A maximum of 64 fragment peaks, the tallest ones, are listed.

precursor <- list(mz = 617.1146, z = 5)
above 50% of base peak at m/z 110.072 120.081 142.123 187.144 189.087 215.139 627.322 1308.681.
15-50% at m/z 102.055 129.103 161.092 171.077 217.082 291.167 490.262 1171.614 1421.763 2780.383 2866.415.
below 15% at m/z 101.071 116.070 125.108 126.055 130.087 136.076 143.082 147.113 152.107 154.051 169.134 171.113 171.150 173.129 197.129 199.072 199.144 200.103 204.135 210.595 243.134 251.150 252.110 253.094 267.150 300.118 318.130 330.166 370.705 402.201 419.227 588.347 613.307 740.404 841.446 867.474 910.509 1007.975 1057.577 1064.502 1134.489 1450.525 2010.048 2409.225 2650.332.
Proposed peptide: ITSELEDHFFEAQLLHNFGLLHAQSGK
Confidence: confident
Calculated mass: 3080.5356 Da; Precursor error: +0.3 ppm; Explained intensity: 79%; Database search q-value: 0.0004; Protein's organism: Bacillus subtilis; Precursor neutral mass: 3080.537 Da; Order not shown by the fragments: I1-T2, E4-E6, D7-F9, F10-E11, A12-L14, G19-L20
Fragment ions:
101.07	immonium Q
102.06	immonium E
110.07	immonium H
120.08	immonium F
129.10	y1-18
130.09	y1-17
147.11	y1
161.09	internal TS-28
171.08	internal TS-18
171.11	internal GL
187.14	a2
189.09	internal TS
197.13	b2-18
199.07	internal SE-18
200.10	internal AQ
204.14	y2
215.14	b2
217.08	internal SE
243.13	internal EL
251.15	internal LH
252.11	internal HN
253.09	internal DH
291.17	y3
300.12	internal TSE-18
318.13	internal TSE
330.17	internal SEL
370.71	y7^2
402.20	y4-17
419.23	y4
490.26	y5
627.32	y6
740.40	y7
867.47	y16^2
910.51	y9
1057.58	y10
1171.61	y11
1308.68	y12
1421.76	y13
2010.05	y18
2409.23	y21
2780.38	y24

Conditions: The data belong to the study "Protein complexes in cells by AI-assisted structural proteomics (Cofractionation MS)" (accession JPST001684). Organism: Bacillus subtilis subsp. subtilis str. 168. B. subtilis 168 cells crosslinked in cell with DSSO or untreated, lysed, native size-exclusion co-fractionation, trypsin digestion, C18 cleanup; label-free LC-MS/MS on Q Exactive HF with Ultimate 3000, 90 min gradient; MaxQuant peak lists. The proteins had been digested by trypsin.